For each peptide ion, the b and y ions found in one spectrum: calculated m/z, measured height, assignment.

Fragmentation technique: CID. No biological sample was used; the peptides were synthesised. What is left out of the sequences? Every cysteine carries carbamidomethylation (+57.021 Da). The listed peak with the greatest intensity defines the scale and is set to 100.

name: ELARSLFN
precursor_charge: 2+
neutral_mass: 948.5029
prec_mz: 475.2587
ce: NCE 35
mass/charge  relative abundance  Ion
243.134  8  b2+
280.129  100  y2+
314.171  2  b3+
354.195  3  y6++
393.213  3  y3+
409.232  5  b7++
410.737  5  y7++
470.272  3  b4+
480.245  2  y4+
557.304  2  b5+
636.346  10  y5+
670.388  20  b6+
707.383  25  y6+
817.457  33  b7+
$$$$

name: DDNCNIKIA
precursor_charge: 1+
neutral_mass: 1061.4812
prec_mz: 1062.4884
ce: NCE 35
mass/charge  relative abundance  Ion
331.234  2  y3+
505.135  3  b4+
558.361  1  y5+
619.178  5  b5+
718.392  2  y6+
732.262  46  b6+
832.435  21  y7+
860.357  6  b7+
947.461  12  y8+
973.441  100  b8+
$$$$

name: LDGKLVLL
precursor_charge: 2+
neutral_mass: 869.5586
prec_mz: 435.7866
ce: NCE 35
mass/charge  relative abundance  Ion
132.102  18  y1+
229.118  33  b2+
245.186  43  y2+
286.140  1  b3+
321.731  6  y6++
344.254  2  y3+
370.239  32  b7++
379.245  5  y7++
414.235  11  b4+
457.338  2  y4+
527.319  6  b5+
585.433  1  y5+
626.387  45  b6+
642.455  88  y6+
739.471  100  b7+
757.482  25  y7+
$$$$

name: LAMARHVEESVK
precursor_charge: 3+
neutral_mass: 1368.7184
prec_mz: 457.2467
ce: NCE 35
mass/charge  relative abundance  Ion
147.113  1  y1+
185.128  5  b2+
333.213  1  y3+
340.687  2  b6++
345.687  2  y6++
390.221  4  b7++
462.256  2  y4+
492.267  2  y8++
519.263  4  b9++
527.786  12  y9++
562.779  6  b10++
591.298  4  y5+
593.306  100  y10++
612.314  2  b11++
628.824  50  y11++
680.366  3  b6+
690.367  2  y6+
$$$$

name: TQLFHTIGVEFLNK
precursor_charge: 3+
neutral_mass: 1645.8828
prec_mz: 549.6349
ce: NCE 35
mass/charge  relative abundance  Ion
230.114  14  b2+
261.156  2  y2+
343.198  3  b3+
364.690  3  b6++
374.240  2  y3+
375.213  2  y6++
403.724  4  y7++
421.232  5  b7++
449.743  2  b8++
460.266  3  y8++
490.266  3  b4+
499.277  6  b9++
510.790  3  y9++
521.308  16  y4+
563.798  4  b10++
579.319  5  y10++
627.325  4  b5+
637.332  3  b11++
650.351  14  y5+
652.854  12  y11++
693.874  5  b12++
709.396  100  y12++
728.373  3  b6+
749.419  4  y6+
750.896  3  b13++
773.425  5  y13++
806.441  24  y7+
841.457  3  b7+
898.478  3  b8+
919.525  2  y8+
997.547  1  b9+
1020.572  2  y9+
$$$$